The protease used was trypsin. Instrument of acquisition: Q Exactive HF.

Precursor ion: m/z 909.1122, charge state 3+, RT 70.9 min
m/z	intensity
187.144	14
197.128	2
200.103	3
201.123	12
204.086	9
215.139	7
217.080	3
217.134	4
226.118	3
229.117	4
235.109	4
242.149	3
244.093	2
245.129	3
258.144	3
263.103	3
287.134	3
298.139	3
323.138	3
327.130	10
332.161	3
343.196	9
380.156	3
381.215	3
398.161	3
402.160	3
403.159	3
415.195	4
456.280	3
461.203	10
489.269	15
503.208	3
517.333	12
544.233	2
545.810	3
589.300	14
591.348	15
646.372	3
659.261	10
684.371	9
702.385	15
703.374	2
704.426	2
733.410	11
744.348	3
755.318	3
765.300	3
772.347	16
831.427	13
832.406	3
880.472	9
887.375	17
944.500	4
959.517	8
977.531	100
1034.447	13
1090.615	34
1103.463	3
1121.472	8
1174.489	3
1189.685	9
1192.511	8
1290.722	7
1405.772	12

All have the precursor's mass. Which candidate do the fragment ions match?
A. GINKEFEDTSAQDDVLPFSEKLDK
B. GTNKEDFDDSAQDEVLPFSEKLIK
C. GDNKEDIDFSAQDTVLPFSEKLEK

C.

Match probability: 99%
Peak assignments:
977.531 → y8
1090.615 → y9
887.375 → b8
772.347 → b7
702.385 → int PFSEKL
489.269 → y8 2+
589.300 → int PFSEK
1034.447 → b9
1405.772 → y12
517.333 → y4
201.123 → int TV
733.410 → y6
659.261 → b6
461.203 → int PFSE
1189.685 → y10
880.472 → y7
959.517 → y8-H2O
1192.511 → b11
1121.472 → b10
1290.722 → y11
235.109 → int FS
415.195 → b4
229.117 → int DI
217.134 → int PF-CO
245.129 → int PF
744.348 → a7
217.080 → int DT
332.161 → int PFS
200.103 → int AQ
755.318 → b7-NH3
287.134 → int SAQ
398.161 → b4-NH3
402.160 → int SAQD
545.810 → y9 2+
1174.489 → b11-H2O
1103.463 → b10-H2O
258.144 → y2-H2O
646.372 → y5
263.103 → int DF
703.374 → y12 2+
244.093 → int QD
544.233 → b5